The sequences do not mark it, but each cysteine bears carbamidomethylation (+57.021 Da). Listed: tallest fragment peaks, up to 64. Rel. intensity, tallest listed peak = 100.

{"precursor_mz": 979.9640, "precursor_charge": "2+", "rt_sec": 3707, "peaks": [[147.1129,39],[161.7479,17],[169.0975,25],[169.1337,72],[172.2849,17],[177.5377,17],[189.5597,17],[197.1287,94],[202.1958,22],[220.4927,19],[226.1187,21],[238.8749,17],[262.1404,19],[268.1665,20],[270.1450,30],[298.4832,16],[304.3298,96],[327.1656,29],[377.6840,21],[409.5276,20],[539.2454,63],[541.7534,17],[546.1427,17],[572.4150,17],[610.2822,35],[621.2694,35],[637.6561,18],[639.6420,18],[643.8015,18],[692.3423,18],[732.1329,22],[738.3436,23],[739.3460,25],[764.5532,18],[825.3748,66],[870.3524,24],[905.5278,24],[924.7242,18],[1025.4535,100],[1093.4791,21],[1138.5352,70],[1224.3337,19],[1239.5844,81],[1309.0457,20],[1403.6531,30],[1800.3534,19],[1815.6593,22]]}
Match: VPATGMYTIEASGAAGGYDK, 99%
Formula: C85H131N21O30S | Calculated mass: 1957.9091 Da | Precursor mass error: +2.2 ppm | Explained intensity: 54% | Backbone bonds with an ion: 11 of 19 | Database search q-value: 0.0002 | Precursor neutral mass: 1957.913 Da | Order not fixed by the main ion series: V1-P2, T4-Y7, E10-A11, G13-A14, G16-Y18
Marked peaks: y1 (147.1129); y2 (262.1404); y5 (539.2454); y6 (610.2822); y8 (738.3436); y9 (825.3748); y11 (1025.4535); y12 (1138.5352); y13 (1239.5844); b2 (197.1287); b3 (268.1665); a2 (169.1337); int PA (169.0975); int PAT (270.1450); int PATG (327.1656); int PATGMY (621.2694)

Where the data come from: Digested with trypsin. Mass spectrometer: Q Exactive.